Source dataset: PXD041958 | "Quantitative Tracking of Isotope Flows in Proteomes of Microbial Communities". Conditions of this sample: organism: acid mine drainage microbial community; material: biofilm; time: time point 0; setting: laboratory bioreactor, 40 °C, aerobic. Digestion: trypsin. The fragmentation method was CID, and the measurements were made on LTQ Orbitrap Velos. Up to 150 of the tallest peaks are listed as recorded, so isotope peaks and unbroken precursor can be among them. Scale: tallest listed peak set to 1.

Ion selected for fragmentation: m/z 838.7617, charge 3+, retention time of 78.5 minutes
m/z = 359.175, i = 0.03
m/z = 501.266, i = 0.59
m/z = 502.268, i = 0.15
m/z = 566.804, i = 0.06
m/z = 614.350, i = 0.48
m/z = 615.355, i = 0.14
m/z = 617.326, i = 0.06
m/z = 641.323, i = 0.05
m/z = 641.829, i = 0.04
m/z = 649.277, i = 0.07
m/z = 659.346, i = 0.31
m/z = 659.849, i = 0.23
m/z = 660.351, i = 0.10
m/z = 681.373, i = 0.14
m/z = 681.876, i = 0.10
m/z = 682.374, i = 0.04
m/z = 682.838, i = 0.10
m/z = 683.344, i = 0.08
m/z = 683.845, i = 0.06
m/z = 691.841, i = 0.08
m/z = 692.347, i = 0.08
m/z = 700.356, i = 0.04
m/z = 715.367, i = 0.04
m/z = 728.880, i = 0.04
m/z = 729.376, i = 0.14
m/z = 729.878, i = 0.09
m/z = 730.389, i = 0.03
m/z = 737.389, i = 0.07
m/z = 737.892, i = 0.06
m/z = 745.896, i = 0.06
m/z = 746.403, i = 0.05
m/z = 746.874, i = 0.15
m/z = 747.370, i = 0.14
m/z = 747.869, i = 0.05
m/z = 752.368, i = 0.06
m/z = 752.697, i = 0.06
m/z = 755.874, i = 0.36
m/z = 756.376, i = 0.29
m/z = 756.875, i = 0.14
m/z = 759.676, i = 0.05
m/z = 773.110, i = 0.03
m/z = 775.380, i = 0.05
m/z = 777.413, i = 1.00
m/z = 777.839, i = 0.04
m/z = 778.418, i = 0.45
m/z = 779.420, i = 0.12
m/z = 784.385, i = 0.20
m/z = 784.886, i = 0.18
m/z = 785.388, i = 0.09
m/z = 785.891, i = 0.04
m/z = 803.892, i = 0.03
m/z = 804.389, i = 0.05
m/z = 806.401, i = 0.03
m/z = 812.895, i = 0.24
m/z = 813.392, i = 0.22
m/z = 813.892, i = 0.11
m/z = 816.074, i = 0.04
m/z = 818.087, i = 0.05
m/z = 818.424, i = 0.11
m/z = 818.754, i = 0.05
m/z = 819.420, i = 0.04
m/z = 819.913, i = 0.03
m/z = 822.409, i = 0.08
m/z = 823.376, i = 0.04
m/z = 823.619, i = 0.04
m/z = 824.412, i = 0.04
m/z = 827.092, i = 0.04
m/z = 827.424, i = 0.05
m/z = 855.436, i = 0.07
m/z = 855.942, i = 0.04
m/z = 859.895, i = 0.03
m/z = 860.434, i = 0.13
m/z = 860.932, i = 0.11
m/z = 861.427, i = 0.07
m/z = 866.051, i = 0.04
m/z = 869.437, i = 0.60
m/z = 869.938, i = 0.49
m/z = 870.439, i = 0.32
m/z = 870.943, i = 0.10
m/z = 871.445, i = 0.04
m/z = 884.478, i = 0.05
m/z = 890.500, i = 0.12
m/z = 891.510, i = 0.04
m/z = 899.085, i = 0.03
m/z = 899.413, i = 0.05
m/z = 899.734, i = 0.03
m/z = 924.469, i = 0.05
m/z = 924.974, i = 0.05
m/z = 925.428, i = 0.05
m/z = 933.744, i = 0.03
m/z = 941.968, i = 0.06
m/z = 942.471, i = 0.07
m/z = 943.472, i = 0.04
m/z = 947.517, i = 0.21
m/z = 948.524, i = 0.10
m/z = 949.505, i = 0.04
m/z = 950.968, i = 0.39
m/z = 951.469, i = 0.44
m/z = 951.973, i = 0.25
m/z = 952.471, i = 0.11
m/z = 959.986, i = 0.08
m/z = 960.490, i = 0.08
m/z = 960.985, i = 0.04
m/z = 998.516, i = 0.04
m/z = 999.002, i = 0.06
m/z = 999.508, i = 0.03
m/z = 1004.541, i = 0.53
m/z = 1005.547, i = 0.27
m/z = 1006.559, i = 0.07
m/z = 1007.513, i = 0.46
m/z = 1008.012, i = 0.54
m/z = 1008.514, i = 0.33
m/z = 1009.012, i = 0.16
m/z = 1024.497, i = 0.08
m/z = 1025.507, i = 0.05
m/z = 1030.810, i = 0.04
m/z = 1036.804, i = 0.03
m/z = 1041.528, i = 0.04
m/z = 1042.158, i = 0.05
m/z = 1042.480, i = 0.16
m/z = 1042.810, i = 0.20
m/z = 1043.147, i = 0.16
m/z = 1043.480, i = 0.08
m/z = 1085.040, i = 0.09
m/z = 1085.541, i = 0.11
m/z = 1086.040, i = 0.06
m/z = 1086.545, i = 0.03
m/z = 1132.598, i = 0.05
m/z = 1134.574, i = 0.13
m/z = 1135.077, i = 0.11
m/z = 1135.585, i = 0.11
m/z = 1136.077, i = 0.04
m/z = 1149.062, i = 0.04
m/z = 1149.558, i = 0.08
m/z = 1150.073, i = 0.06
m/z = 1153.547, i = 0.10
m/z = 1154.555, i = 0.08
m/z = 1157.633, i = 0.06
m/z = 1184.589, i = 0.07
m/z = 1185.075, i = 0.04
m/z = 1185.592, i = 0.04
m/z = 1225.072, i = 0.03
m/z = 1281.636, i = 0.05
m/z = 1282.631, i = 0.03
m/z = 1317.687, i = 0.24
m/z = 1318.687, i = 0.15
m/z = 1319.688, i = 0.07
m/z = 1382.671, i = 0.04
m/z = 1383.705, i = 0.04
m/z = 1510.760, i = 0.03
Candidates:
- VFVSYAEEVEKTQGGLYIPDAAK (high, 99%)
Mods: none; Calculated monoisotopic mass: 2513.2690 Da; Error: -2.3 ppm; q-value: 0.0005; Residues whose order the peaks leave open: V1-F2, P19-A21
Peak assignments: y5+ at 501.266, y5+ isotope at 502.268, y11++ at 566.804, y6+ at 614.350, y6+ isotope at 615.355, y12++ at 617.326, b11++ at 641.323, b11++ isotope at 641.829, y13++ at 681.373, y13++ isotope at 681.876, y13++ 2nd isotope at 682.374, b12-H2O++ at 682.838, b12-H2O++ isotope at 683.344, b12-H2O++ 2nd isotope at 683.845, b12++ at 691.841, b12++ isotope at 692.347, y14-NH3++ at 737.389, y14-NH3++ isotope at 737.892, y14++ at 745.896, y14++ isotope at 746.403, b13-H2O++ at 746.874, b13-H2O++ isotope at 747.370, b13-H2O++ 2nd isotope at 747.869, b13++ at 755.874, b13++ isotope at 756.376, b13++ 2nd isotope at 756.875, b14-H2O++ at 775.380, y7+ at 777.413, y7+ isotope at 778.418, y7+ 2nd isotope at 779.420, b14++ at 784.385, b14++ isotope at 784.886, b14++ 2nd isotope at 785.388, b14++ 3rd isotope at 785.891, b15-H2O++ at 803.892, b15-NH3++ at 804.389, b15++ at 812.895, b15++ isotope at 813.392, b15++ 2nd isotope at 813.892, b16-H2O++ at 860.434, b16-H2O++ isotope at 860.932, b16-H2O++ 2nd isotope at 861.427, b16++ at 869.437, b16++ isotope at 869.938, b16++ 2nd isotope at 870.439, b16++ 3rd isotope at 870.943, y8+ at 890.500, y8+ isotope at 891.510, y17++ at 924.469, y17++ isotope at 924.974, b8+ at 925.428, b17-H2O++ at 941.968, b17-H2O++ isotope at 942.471, y9+ at 947.517, y9+ isotope at 948.524, b17++ at 950.968, b17++ isotope at 951.469, b17++ 2nd isotope at 951.973, b17++ 3rd isotope at 952.471, y18++ at 959.986, y18++ isotope at 960.490, y18++ 2nd isotope at 960.985, b18-NH3++ at 999.002, b18-NH3++ isotope at 999.508, y10+ at 1004.541, y10+ isotope at 1005.547, b18++ at 1007.513, b18++ isotope at 1008.012, b18++ 2nd isotope at 1008.514, b18++ 3rd isotope at 1009.012, b9+ at 1024.497, b9+ isotope at 1025.507, y19++ at 1041.528, y20++ at 1085.040, y20++ isotope at 1085.541, y20++ 2nd isotope at 1086.040, y20++ 3rd isotope at 1086.545, y11+ at 1132.598, y21++ at 1134.574, y21++ isotope at 1135.077, y21++ 2nd isotope at 1135.585, y21++ 3rd isotope at 1136.077, b21++ at 1149.062, b21++ isotope at 1149.558, b10+ at 1153.547, b10+ isotope at 1154.555, b22++ at 1184.589, b11+ at 1281.636, b11+ isotope at 1282.631, b12+ at 1382.671